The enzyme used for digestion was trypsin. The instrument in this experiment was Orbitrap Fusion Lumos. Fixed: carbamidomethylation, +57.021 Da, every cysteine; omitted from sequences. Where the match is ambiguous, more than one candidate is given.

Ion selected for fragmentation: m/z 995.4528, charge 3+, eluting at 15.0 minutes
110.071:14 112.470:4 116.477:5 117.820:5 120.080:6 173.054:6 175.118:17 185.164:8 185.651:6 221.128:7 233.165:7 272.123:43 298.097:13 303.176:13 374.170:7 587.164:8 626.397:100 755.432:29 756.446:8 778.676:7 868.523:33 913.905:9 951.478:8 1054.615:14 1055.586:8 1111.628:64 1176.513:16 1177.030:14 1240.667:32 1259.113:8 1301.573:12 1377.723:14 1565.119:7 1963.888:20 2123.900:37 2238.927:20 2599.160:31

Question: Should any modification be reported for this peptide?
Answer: No modification to report.

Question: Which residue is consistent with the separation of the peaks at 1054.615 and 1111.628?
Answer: They sit 57.013 apart, and that matches glycine (G) (residue mass 57.021).

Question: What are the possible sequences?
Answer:
1. GDVLTFLDCHCECHEGWLEPLLQR (99%)

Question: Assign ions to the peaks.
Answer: {"y5": 626.397, "y9": 1111.628, "b3": 272.123, "y16": 2123.900, "y7": 868.523, "y10": 1240.667, "y6": 755.432, "y17": 2238.927, "y15": 1963.888, "y1": 175.118, "y18++": 1176.513, "imm(H)": 110.071, "y8": 1054.615, "y11": 1377.723, "y2": 303.176, "int CH": 298.097, "y14++": 913.905, "int CHCE": 587.164, "imm(F)": 120.080, "b2": 173.054}

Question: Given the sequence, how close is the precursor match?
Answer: The theoretical value, m/z 995.4544, yields a relative error of -1.7 ppm.

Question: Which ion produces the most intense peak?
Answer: The ion y5 accounts for m/z 626.397: the last 5 residues (PLLQR), charge 1+.

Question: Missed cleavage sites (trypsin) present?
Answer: None were missed.

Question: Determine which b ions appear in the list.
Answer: b2 and b3.